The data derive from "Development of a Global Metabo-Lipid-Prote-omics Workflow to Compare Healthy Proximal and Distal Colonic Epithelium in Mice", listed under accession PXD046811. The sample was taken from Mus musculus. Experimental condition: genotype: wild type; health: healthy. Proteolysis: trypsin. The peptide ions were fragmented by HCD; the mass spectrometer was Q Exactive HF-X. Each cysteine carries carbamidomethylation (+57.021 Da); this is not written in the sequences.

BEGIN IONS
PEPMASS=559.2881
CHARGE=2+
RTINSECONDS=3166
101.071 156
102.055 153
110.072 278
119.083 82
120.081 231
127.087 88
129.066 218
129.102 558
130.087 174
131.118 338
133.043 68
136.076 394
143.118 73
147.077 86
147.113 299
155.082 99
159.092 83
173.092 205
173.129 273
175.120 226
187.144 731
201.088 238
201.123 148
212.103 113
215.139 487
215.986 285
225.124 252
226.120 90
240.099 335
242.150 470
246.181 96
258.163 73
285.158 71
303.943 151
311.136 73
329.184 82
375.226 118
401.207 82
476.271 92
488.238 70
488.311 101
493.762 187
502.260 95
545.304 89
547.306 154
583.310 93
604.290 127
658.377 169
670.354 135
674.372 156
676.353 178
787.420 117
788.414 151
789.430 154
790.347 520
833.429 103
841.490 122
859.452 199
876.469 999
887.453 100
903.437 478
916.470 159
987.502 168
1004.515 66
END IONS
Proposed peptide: TLLGETCAPR, strong; else TILADNDEVK, very weak
Another sequence also explains some of the peaks.
Modifications: only the fixed ones | Mass error: +1.7 ppm | Intensity explained: 22% | Bond coverage: 4 of 9 | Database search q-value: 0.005 | Measured neutral mass: 1116.562 Da
Annotated peaks (top candidate): a2 at 187.144, y7 at 790.347, b2 at 215.139, y8 at 903.437, y1 at 175.120, imm. E at 102.055, y5 at 604.290, imm. C(cam) at 133.043
Probably co-isolated: IQSLEATVEK, charge 2, m/z 559.31; its peaks: y1 at 147.113, b2 at 242.150, b3 at 329.184, y3 at 375.226, y4 at 476.271, y5 at 547.306, y6 at 676.353, y8 at 876.469